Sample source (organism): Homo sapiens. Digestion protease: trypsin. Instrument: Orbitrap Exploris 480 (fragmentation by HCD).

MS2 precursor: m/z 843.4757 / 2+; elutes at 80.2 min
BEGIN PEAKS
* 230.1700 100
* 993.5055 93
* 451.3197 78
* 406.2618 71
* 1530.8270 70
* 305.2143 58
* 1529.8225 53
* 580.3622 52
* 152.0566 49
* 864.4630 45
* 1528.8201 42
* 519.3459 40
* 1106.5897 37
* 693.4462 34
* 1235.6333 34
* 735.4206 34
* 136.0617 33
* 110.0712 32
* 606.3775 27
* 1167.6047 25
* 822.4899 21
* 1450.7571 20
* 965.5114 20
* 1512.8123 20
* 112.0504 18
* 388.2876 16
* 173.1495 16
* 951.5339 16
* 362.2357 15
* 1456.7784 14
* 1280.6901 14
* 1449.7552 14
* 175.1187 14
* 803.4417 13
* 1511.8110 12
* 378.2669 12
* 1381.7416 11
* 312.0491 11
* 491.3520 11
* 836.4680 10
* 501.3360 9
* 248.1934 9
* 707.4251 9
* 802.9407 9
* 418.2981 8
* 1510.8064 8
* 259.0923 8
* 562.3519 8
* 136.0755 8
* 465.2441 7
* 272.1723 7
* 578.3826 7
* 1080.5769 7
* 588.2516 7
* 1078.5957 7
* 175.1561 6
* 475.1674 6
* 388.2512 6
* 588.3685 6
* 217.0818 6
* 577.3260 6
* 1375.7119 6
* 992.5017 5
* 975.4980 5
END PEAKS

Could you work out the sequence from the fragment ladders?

The precursor, m/z 843.4757 with charge state 2+, has neutral mass 1684.937 Da.

Reading the y ions from the C-terminus, with water plus a proton (19.018) as the start:
y1 451.3197: +432.3019 = K(+304.21)
y2 580.3622: +129.0425 = E
y3 693.4462: +113.0840 = L/I
y4 822.4899: +129.0437 = E
y5 951.5339: +129.0440 = E
y6 1080.5769: +129.0430 = E
y7 1167.6047: +87.0278 = S
y8 1280.6901: +113.0854 = L/I
Difference between MH+ and the last y ion: 405.25 = T with the terminal +304.21

b series | from N-terminus | start H+ (1.007):
b1 406.2618: +405.2545 = T with the terminal +304.21
b2 519.3459: +113.0841 = L/I
b3 606.3775: +87.0316 = S
b4 735.4206: +129.0431 = E
b5 864.4630: +129.0424 = E
b6 993.5055: +129.0425 = E
b7 1106.5897: +113.0842 = L/I
b8 1235.6333: +129.0436 = E
Subtract the last b ion from the whole peptide (MH+, less water): 432.30 = K(+304.21)

Sequence matched: (+304.21)-TLSEEEIEK(+304.21) (theoretical mass 1684.938 Da). Telling L from I takes more than these masses.

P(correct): 99%
Assigned peaks:
m/z 217.0818: internal SE
m/z 259.0923: internal EE
m/z 305.2143: tag ion
m/z 378.2669: a1
m/z 406.2618: b1
m/z 451.3197: y1
m/z 475.1674: internal SEEE
m/z 491.3520: a2
m/z 501.3360: b2-H2O
m/z 519.3459: b2
m/z 562.3519: y2-H2O
m/z 578.3826: a3
m/z 580.3622: y2
m/z 588.3685: b3-H2O
m/z 606.3775: b3
m/z 693.4462: y3
m/z 707.4251: a4
m/z 735.4206: b4
m/z 822.4899: y4
m/z 836.4680: a5
m/z 864.4630: b5
m/z 951.5339: y5
m/z 965.5114: a6
m/z 975.4980: b6-H2O
m/z 993.5055: b6
m/z 1078.5957: a7
m/z 1080.5769: y6
m/z 1106.5897: b7
m/z 1167.6047: y7
m/z 1235.6333: b8
m/z 1280.6901: y8